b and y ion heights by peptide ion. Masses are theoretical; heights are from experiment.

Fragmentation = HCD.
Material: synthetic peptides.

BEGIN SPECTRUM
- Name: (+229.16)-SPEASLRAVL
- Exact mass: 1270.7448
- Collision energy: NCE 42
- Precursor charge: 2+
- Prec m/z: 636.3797
Mass, height, Ion
132.102, 600, y1
231.170, 2300, y2
317.202, 10000, b1
458.309, 1300, y4
478.282, 200, y9^2+
485.780, 4700, b7^2+
521.298, 1100, b8^2+
543.298, 4900, b3
570.832, 900, b9^2+
571.393, 600, y5
614.335, 5000, b4
658.425, 800, y6
701.367, 7002, b5
729.462, 4099, y7
814.451, 2100, b6
858.504, 1000, y8
955.557, 6401, y9
END SPECTRUM

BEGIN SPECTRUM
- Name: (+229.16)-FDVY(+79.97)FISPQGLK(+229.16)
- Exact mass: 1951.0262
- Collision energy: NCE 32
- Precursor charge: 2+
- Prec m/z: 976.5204
Mass, height, Ion
376.276, 7100, y1
377.239, 3201, b1
489.360, 1200, y2
492.266, 10000, b2
546.381, 3301, y3
591.334, 3301, b3
674.440, 700, y4
771.493, 9302, y5
834.364, 2400, b4
858.525, 6602, y6
971.609, 1801, y7
981.432, 2600, b5
1094.516, 3899, b6
1118.677, 1500, y8
1181.548, 1700, b7
1361.707, 1200, y9
1406.660, 500, b9
1460.775, 1600, y10
1463.681, 500, b10
1575.802, 900, y11
1576.765, 1100, b11
END SPECTRUM

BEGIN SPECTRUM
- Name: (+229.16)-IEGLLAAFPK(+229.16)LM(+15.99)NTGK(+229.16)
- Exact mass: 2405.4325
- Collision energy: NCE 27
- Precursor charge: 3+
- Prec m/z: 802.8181
Mass, height, Ion
343.254, 6001, b1
433.297, 2000, y2
472.297, 6001, b2
529.318, 2000, b3
642.402, 7998, b4
648.388, 2000, y4
681.913, 10000, y8^2+
749.974, 6001, b10^2+
755.486, 7998, b5
790.965, 3999, y10^2+
806.516, 3999, b11^2+
826.524, 10000, b6
883.026, 3999, y12^2+
897.561, 10000, b7
968.079, 3999, y14^2+
1032.600, 3999, y15^2+
1044.629, 6001, b8
1362.818, 2000, y8
END SPECTRUM

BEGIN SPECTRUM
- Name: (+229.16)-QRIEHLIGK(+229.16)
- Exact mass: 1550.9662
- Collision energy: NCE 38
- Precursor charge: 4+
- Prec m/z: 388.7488
Mass, height, Ion
257.669, 1300, b2^2+
298.510, 400, b5^3+
314.211, 200, b3^2+
358.229, 300, b1
376.276, 2200, y1
378.732, 10000, b4^2+
433.297, 7900, y2
447.261, 9502, b5^2+
503.803, 800, b6^2+
514.330, 200, b2
546.381, 2500, y3
627.414, 100, b3
659.465, 200, y4
756.457, 1400, b4
893.515, 700, b5
END SPECTRUM

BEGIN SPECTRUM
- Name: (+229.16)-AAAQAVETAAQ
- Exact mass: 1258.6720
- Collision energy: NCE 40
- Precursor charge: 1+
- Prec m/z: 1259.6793
Mass, height, Ion
147.076, 400, y1
218.114, 200, y2
301.207, 5698, b1
372.244, 7598, b2
443.282, 6899, b3
571.340, 10000, b4
642.377, 5298, b5
741.446, 1300, b6
870.488, 1000, b7
971.536, 200, b8
END SPECTRUM

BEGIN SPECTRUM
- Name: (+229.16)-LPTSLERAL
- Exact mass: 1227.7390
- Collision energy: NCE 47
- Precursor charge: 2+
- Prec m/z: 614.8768
Mass, height, Ion
132.102, 1100, y1
203.139, 700, y2
343.254, 10000, b1
359.240, 3000, y3
440.307, 300, b2
488.283, 700, y4
513.811, 200, b7^2+
541.355, 1300, b3
549.329, 100, b8^2+
601.367, 600, y5
628.387, 4199, b4
688.399, 1200, y6
741.471, 1000, b5
789.446, 1000, y7
886.499, 4199, y8
END SPECTRUM

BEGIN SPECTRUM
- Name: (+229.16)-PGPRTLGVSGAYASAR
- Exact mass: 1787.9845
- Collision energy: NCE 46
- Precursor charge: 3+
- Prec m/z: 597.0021
Mass, height, Ion
175.119, 10000, y1
246.156, 1400, y2
319.203, 1400, b4^2+
327.223, 200, b1
333.188, 1500, y3
369.727, 300, b5^2+
384.244, 5400, b2
404.225, 2400, y4
426.269, 200, b6^2+
454.779, 1000, b7^2+
481.297, 400, b3
504.314, 400, b8^2+
547.830, 1200, b9^2+
567.289, 1500, y5
576.340, 4500, b10^2+
611.859, 3201, b11^2+
638.326, 600, y6
695.347, 1700, y7
731.892, 200, y15^2+
772.425, 100, b14^2+
782.379, 3201, y8
881.448, 600, y9
908.552, 300, b7
938.469, 1899, y10
1051.553, 900, y11
1151.673, 400, b10
1152.601, 800, y12
1222.711, 400, b11
END SPECTRUM

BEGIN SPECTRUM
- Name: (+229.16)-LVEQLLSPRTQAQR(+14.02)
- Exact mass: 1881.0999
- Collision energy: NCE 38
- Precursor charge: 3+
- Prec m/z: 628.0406
Mass, height, Ion
189.135, 9302, y1
317.193, 600, y2
343.254, 4399, b1
388.230, 700, y3
435.749, 2300, y7^2+
442.323, 3899, b2
479.265, 1200, y8^2+
516.289, 1100, y4
535.807, 900, y9^2+
571.365, 5698, b3
592.349, 1000, y10^2+
617.337, 2500, y5
633.393, 900, b9^2+
656.378, 4900, y11^2+
699.424, 10000, b4
720.900, 2700, y12^2+
747.946, 1500, b11^2+
770.434, 5898, y13^2+
783.464, 2400, b12^2+
812.508, 7002, b5
847.494, 5498, b13^2+
925.592, 1300, b6
1012.624, 1100, b7
END SPECTRUM

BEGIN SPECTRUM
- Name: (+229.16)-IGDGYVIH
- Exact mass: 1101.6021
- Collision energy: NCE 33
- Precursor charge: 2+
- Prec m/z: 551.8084
Mass, height, Ion
156.077, 10000, y1
269.161, 2300, y2
343.254, 500, b1
368.229, 200, y3
515.303, 1300, b3
572.324, 900, b4
588.314, 200, y5
735.387, 3501, b5
834.456, 4900, b6
947.540, 2800, b7
END SPECTRUM

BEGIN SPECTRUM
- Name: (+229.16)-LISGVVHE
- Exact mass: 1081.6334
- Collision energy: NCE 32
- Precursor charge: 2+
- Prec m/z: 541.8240
Mass, height, Ion
148.060, 100, y1
285.119, 10000, y2
343.254, 800, b1
384.188, 1100, y3
456.338, 700, b2
468.297, 3101, b7^2+
540.278, 100, y5
543.370, 300, b3
600.392, 2100, b4
627.310, 100, y6
699.460, 7798, b5
740.394, 200, y7
798.529, 10000, b6
END SPECTRUM

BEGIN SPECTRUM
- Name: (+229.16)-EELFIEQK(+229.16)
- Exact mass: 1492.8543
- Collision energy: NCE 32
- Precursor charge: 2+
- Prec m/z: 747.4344
Mass, height, Ion
359.213, 4500, b1
376.276, 4800, y1
488.255, 9502, b2
504.334, 6802, y2
601.339, 7402, b3
633.377, 6802, y3
746.461, 5400, y4
748.408, 10000, b4
861.492, 5698, b5
893.529, 5698, y5
990.535, 5498, b6
1006.613, 3501, y6
1118.593, 2400, b7
1135.656, 3301, y7
END SPECTRUM

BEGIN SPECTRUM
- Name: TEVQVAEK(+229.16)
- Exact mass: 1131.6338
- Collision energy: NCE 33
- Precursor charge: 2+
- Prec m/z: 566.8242
Mass, height, Ion
231.098, 5801, b2
330.166, 1700, b3
376.276, 3101, y1
402.245, 300, y5^2+
451.779, 200, y6^2+
458.225, 1700, b4
505.318, 3201, y2
557.293, 600, b5
576.355, 10000, y3
675.424, 5601, y4
803.482, 2000, y5
902.551, 700, y6
END SPECTRUM